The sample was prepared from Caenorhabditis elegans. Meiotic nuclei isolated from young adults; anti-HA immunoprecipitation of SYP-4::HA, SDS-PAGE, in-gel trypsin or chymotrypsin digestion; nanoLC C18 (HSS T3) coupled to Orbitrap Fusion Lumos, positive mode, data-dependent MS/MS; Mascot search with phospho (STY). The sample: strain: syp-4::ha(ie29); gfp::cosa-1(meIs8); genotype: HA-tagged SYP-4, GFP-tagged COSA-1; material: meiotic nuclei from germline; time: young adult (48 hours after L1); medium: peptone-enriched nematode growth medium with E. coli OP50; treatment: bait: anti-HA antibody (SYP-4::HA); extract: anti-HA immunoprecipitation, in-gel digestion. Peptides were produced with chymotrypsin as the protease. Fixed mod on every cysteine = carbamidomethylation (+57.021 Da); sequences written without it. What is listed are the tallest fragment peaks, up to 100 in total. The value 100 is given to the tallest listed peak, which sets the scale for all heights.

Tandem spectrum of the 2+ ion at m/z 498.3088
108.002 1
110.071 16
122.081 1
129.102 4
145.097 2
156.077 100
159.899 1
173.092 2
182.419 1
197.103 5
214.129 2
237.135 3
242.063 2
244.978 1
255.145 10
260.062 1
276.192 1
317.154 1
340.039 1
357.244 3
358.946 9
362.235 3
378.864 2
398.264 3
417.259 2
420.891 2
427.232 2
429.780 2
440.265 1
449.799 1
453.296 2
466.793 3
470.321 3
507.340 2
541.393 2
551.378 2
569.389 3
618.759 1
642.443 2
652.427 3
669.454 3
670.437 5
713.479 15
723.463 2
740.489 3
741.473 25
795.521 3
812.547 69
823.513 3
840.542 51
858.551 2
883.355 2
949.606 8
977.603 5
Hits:
1. GRKKVTAVH [confident, 99%]
Chemical formula: C43H78N16O11 | Calculated mass: 994.6036 Da | Share of listed intensity explained: 82% | Neutral mass: 994.603 Da | Cleavage: one end was not made by the enzyme
Explained peaks:
imm(H) 110.07
TA-CO internal 145.10
y1 156.08
TA internal 173.09
b2-NH3 197.10
b2 214.13
y2-H2O 237.14
y2 255.15
b5-H2O^2 276.19
b7-H2O^2 362.24
y4 427.23
b4-NH3 453.30
b4 470.32
a5 541.39
b5-H2O 551.38
b5 569.39
a6 642.44
b6-H2O 652.43
b6 670.44
a7 713.48
b7-H2O 723.46
b7 741.47
a8 812.55
b8-NH3 823.51
b8 840.54